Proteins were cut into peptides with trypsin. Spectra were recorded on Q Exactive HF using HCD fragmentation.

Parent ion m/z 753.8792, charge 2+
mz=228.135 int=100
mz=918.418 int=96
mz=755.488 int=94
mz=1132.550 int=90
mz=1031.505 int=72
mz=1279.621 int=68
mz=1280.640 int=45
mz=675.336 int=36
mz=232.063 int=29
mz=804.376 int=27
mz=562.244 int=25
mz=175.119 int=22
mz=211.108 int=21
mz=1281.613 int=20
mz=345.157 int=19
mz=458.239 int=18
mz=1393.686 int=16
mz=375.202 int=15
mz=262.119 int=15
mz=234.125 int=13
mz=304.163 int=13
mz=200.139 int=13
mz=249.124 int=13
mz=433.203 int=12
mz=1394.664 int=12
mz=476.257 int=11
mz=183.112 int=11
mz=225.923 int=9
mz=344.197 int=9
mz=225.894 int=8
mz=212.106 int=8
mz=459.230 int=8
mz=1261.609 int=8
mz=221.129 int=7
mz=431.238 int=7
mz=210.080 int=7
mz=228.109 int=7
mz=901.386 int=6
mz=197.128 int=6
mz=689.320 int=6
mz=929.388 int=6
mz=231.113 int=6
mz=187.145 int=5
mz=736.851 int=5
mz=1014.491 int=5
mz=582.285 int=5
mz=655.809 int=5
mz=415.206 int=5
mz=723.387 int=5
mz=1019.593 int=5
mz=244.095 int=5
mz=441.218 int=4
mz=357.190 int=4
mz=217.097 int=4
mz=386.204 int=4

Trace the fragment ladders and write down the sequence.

The precursor has m/z 753.8792 and charge 2+, which gives a neutral mass of 1505.744 Da.

y ladder (C-terminus first), start = water + proton (19.018):
y1 175.119: +156.101 = R
y2 304.163: +129.044 = E
y3 433.203: +129.040 = E
y4 562.244: +129.041 = E
y5 675.336: +113.092 = L/I
y6 804.376: +129.040 = E
y7 918.418: +114.042 = N
y8 1031.505: +113.087 = L/I
y9 1132.550: +101.045 = T
y10 1279.621: +147.071 = F
The gap from the last y ion to the whole peptide (MH+) is 227.13, which corresponds to a mass that would fit A + R, or L/I + N, or Q + V

Beginning at a proton (1.007), read the b ions from the N-terminus:
b2 228.135: +227.128 = a mass that would fit A + R, or L/I + N, or Q + V
b3 375.202: +147.067 = F
b4 476.257: +101.055 = T

Putting the steps together: <gap 227.128>FTLNELEEER. This is not a full sequence. Mass does not tell L from I, so L stands for either.

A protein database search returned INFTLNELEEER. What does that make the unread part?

227.128 Da is IN, whose residues add up to 227.127.
Whole peptide: calculated 1505.736 Da, measured 1505.744.

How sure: 99%
Interpreted peaks: 175.119 (y1), 200.139 (a2), 211.108 (b2-NH3), 221.129 (internal FT-CO), 228.135 (b2), 231.113 (internal FT-H2O), 234.125 (internal NF-CO), 244.095 (internal NE), 249.124 (internal FT), 262.119 (internal NF), 304.163 (y2), 357.190 (b3-H2O), 375.202 (b3), 433.203 (y3), 458.239 (b4-H2O), 459.230 (b4-NH3), 476.257 (b4), 562.244 (y4), 675.336 (y5), 804.376 (y6), 901.386 (y7-NH3), 918.418 (y7), 1014.491 (y8-NH3), 1031.505 (y8), 1132.550 (y9), 1261.609 (y10-H2O), 1279.621 (y10), 1393.686 (y11)